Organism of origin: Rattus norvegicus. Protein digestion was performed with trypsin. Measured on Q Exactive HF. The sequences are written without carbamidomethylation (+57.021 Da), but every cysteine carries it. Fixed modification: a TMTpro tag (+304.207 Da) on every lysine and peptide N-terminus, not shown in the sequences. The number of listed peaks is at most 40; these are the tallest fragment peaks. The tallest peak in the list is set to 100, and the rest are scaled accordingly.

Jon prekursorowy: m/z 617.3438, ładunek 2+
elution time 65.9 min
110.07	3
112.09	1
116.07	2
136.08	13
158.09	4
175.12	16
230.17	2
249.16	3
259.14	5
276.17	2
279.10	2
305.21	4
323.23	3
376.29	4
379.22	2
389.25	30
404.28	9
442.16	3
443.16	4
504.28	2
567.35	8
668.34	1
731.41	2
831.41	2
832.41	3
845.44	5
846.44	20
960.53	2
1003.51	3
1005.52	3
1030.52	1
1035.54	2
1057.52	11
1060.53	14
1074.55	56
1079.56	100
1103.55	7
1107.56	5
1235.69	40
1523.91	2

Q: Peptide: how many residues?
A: The peptide is 7 residues long.

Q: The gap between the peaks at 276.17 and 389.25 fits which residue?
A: Gap of 113.08 observed, consistent with residue mass 113.08 for leucine or isoleucine (L/I).

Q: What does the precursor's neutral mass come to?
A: Mass (neutral) 1232.673 Da, computed as (m/z − 1.00728) × 2.

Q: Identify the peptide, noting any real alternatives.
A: VYYDLTR - confident

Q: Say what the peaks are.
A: 175.12 [y1], 276.17 [y2], 389.25 [y3], 504.28 [y4], 404.28 [b1], 567.35 [b2], 845.44 [b4], 158.09 [y1-NH3], 259.14 [y2-NH3], 376.29 [a1], 442.16 [YYD internal], 112.09 [imm. R-NH3], 136.08 [imm. Y], 305.21 [intact tag]